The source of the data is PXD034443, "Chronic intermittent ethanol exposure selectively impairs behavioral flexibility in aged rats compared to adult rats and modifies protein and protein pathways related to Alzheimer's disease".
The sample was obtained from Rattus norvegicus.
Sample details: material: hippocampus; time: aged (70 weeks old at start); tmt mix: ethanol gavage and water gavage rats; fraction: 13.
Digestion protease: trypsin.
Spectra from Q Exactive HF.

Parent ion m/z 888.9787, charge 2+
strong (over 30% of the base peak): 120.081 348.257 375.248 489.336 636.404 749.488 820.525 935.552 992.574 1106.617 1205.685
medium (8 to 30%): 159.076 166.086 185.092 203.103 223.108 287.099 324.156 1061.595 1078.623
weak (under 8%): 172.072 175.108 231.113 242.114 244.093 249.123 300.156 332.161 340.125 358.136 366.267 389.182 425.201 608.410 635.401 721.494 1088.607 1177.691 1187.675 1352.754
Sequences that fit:
1) (+304.21)-AIFLADGNVFTTGF, probability 99%
Mods: a TMTpro tag on the N-terminus; Formula: C78[13C]7H126N16[15N]2O23; Calculated mass: 1775.9419 Da; Precursor error: +0.5 ppm; Bonds covered: 12 of 13; From protein: Coronin (Coro1c, A6J220); Stretches of unproven order: A1-I2
Peaks accounted for: 636.404 -> b3 | 749.488 -> b4 | 820.525 -> b5 | 1106.617 -> b8 | 1205.685 -> b9 | 935.552 -> b6 | 489.336 -> b2 | 348.257 -> a1 | 120.081 -> immonium F | 992.574 -> b7 | 1078.623 -> a8 | 223.108 -> y2 | 166.086 -> y1 | 185.092 -> int(TT-H2O) | 159.076 -> int(TG) | 287.099 -> int(DGN) | 324.156 -> y3 | 203.103 -> int(TT) | 1088.607 -> b8-H2O | 231.113 -> int(FT-H2O) | 175.108 -> int(TT-CO) | 358.136 -> int(ADGN) | 249.123 -> int(FT) | 1187.675 -> b9-H2O | 721.494 -> a4 | 300.156 -> int(LAD) | 1177.691 -> a9 | 244.093 -> int(ADG) | 608.410 -> a3 | 425.201 -> y4 | 1352.754 -> b10 | 172.072 -> int(GN)